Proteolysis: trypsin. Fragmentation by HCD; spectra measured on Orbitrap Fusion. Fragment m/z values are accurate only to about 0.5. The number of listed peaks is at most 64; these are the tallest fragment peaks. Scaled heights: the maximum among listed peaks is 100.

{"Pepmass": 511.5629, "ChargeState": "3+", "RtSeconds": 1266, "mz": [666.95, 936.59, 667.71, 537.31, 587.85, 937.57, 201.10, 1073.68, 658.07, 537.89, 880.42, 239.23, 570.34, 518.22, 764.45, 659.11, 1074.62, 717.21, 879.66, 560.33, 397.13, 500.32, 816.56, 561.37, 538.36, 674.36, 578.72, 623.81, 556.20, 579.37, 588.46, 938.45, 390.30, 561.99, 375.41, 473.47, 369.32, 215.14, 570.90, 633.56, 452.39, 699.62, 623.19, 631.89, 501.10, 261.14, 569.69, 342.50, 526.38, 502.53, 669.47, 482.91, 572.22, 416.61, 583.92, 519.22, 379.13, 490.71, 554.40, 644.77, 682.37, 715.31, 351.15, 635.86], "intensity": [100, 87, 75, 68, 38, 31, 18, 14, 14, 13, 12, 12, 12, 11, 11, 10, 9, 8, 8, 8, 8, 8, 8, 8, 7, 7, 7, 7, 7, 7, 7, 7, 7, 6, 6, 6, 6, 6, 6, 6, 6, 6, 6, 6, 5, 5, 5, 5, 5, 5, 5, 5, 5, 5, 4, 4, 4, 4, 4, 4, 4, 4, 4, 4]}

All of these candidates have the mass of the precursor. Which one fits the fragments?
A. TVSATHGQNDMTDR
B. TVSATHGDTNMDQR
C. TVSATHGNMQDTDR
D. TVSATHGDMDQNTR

Candidate D: TVSATHGDMDQNTR.

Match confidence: 0.99
Interpreted peaks:
390.30 y3
518.22 y4
633.56 y5
764.45 y6
879.66 y7
936.59 y8
1073.68 y9
537.31 y9++
587.85 y10++
666.95 y12++
201.10 b2
658.07 y12-H2O++
519.22 y4 M+1
937.57 y8 M+1
1074.62 y9 M+1